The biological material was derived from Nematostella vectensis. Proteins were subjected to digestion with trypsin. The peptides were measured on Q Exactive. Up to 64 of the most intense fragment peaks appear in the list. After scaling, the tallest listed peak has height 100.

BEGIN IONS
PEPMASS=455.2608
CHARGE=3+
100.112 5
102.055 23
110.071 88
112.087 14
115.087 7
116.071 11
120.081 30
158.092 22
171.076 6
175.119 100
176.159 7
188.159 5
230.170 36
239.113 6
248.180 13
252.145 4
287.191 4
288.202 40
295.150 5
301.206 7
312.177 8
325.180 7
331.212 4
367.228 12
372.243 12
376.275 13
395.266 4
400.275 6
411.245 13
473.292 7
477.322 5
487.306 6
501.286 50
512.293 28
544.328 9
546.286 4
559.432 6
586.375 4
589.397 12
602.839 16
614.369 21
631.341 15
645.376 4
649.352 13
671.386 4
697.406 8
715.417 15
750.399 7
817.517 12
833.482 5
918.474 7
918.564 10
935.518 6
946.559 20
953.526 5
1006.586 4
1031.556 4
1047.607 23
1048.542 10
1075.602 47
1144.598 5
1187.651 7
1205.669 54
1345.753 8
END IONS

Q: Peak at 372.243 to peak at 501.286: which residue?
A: Observed 129.043, residue mass 129.043, matched to glutamate (E).

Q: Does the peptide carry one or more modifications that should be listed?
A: Yep: a TMT 6/10/11-plex tag on the N-terminus.

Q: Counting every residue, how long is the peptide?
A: Residue count: 10.

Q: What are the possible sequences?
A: [+229.1629]-AAELTHTVHR
Certainty: confident
Close rivals: -

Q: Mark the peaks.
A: 175.12 = y1 +R; 312.18 = y2 +H; 411.25 = y3 +V; 512.29 = y4 +T; 649.35 = y5 +H; 325.18 = y5++; 750.40 = y6 +T; 301.21 = b1 +[+229.1629]-A; 372.24 = b2 +A; 501.29 = b3 +E; 614.37 = b4 +L; 715.42 = b5 +T; 953.53 = b7 +HT; 158.09 = y1-NH3; 295.15 = y2-NH3; 631.34 = y5-H2O; 697.41 = b5-H2O; 935.52 = b7-H2O; 473.29 = a3; 586.38 = a4; 239.11 = internal-TH; 102.06 = Imm-E; 110.07 = Imm-H; 112.09 = Imm-R-NH3; 230.17 = tag ion

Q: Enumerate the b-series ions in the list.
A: b1, b2, b3, b4, b5 and b7.